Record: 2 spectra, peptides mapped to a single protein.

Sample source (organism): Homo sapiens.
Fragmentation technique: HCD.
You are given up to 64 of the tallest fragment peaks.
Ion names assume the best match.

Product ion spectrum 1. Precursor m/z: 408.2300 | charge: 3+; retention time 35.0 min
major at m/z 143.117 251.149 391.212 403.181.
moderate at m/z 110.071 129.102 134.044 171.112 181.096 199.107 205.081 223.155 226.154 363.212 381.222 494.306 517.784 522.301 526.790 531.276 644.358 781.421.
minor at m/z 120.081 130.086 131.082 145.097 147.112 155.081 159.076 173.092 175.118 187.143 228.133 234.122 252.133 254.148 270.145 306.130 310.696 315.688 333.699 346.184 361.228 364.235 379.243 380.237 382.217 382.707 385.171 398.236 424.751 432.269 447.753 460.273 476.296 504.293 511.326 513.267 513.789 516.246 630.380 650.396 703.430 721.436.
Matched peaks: 134.044: y_1, 205.081: y_2, 306.130: y_3, 403.181: y_4, 531.276: y_5, 644.358: y_6, 781.421: y_7, 391.212: y_7^2, 447.753: y_8^2, 526.790: y_10^2, 171.112: b_2, 228.133: b_3, 385.171: y_4-18, 513.267: y_5-18, 517.784: y_10-18^2, 143.117: a_2, 131.082: int(GT-28), 145.097: int(TA-28), 155.081: int(TA-18), 159.076: int(GT), 173.092: int(TA), 181.096: int(PT-18), 199.107: int(PT), 223.155: int(LH-28), 226.154: int(KP), 251.149: int(LH), 252.133: int(PTA-18), 270.145: int(PTA), 364.235: int(LHL), 379.243: int(HLK), 398.236: int(KPTA), 476.296: int(HLKP), 110.071: immonium H
Likeliest peptide: GIGTLHLKPTAN[+0.9840]
Estimated confidence: very high, 99%
Next best: none

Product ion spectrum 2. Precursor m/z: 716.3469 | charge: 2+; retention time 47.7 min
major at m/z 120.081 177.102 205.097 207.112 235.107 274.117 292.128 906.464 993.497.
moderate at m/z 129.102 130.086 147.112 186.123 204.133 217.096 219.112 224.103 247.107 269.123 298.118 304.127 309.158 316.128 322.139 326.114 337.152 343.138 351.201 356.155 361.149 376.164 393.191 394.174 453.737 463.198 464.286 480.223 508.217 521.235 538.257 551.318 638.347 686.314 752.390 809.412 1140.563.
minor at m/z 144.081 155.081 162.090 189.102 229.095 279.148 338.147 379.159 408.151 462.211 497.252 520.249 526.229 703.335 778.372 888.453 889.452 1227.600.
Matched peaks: 147.112: y_1, 204.133: y_2, 351.201: y_3, 464.286: y_4, 551.318: y_5, 638.347: y_6, 752.390: y_7, 809.412: y_8, 906.464: y_9, 453.737: y_9^2, 993.497: y_10, 497.252: y_10^2, 1140.563: y_11, 1227.600: y_12, 205.097: b_2, 292.128: b_3, 526.229: b_5, 129.102: y_1-18, 130.086: y_1-17, 186.123: y_2-18, 888.453: y_9-18, 274.117: b_3-18, 508.217: b_5-18, 177.102: a_2, 155.081: int(PG), 207.112: int(FS-28), 217.096: int(FS-18), 235.107: int(FS), 269.123: int(PGN), 304.127: int(SFS-18), 322.139: int(SFS), 356.155: int(SPGN), 120.081: immonium F, 889.452: y_9-18 iso1
Likeliest peptide: GFSFSPGNSSLFGK
Estimated confidence: very high, 99%
Next best: none

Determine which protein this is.
Nuclear pore complex protein Nup50 (NUP50, Q9UKX7).

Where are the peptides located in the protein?
GFSFSPGNSSLFGK (292-305), GIGTLHLKPTAN (377-388).

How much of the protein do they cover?
26 of 468 residues (6%).